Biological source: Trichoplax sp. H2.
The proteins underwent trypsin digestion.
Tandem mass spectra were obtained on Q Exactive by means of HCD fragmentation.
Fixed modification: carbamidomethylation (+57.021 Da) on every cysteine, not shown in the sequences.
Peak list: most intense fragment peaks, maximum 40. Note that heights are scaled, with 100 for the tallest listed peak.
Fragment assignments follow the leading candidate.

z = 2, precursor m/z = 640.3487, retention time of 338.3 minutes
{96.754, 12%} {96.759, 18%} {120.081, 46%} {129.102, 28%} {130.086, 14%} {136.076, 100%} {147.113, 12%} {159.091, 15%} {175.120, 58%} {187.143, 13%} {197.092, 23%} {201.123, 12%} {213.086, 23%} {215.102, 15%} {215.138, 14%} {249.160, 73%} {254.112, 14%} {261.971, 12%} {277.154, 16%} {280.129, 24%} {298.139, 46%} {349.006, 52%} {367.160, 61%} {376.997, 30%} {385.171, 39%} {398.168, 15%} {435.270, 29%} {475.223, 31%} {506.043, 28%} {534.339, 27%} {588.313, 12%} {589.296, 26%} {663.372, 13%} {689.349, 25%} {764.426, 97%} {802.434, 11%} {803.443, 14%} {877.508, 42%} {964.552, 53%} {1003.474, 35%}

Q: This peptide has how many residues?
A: It contains 11 residues.

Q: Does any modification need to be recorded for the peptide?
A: Yep: acetylation on the N-terminus.

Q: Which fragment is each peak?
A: y1 = 175.120, y3 = 435.270, y4 = 534.339, y5 = 663.372, y6 = 764.426, y7 = 877.508, y8 = 964.552, b2 = 215.102, b2-H2O = 197.092, b3-H2O = 298.139, b4-H2O = 385.171, Imm-F = 120.081

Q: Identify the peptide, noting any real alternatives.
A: (+42.01)-ATTSLTEVFLR
Posterior probability: 99%

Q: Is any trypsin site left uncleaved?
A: No.

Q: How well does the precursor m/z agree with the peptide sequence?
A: Taking 640.3483 as the calculated m/z, the error equals +0.7 ppm.

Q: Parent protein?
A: t-SNARE coiled-coil homology domain-containing protein (TRIADDRAFT_52504, B3RIS0, Trichoplax adhaerens), residues 2 to 12.

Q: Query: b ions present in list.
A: b2.